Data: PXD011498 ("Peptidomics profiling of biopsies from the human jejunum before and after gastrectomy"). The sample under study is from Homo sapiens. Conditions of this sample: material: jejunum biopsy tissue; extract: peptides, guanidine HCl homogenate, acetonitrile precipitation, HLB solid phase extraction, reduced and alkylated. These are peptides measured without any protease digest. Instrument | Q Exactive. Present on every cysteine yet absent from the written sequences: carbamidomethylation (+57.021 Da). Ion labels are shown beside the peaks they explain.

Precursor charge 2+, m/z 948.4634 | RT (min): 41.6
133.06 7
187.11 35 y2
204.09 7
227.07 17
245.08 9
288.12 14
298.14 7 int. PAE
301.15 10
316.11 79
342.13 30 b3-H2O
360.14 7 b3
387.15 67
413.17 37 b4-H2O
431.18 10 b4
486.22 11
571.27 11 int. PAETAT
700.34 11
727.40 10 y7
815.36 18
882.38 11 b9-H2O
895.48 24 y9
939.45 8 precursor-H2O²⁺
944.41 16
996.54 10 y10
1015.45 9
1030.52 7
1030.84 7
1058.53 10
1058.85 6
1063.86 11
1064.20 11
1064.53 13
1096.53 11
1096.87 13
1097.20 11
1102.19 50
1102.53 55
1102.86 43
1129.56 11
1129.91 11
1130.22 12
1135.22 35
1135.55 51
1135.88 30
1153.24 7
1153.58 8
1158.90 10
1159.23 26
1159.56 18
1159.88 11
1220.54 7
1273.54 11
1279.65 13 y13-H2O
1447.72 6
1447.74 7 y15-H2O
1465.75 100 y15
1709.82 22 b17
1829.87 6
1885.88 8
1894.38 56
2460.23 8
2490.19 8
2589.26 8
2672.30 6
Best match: (+42.01)-SETAPAETATPAPVEKSPA [strong]
Mods: acetylation on the N-terminus; Precursor error: -2.0 ppm; Bond coverage: 6 of 18; Protein: Histone H1.5 (H1-5, P16401); Measured neutral mass: 1894.912 Da; Order not shown by the fragments: S1-T3, P5-A9, P11-A12, P13-S17, P18-A19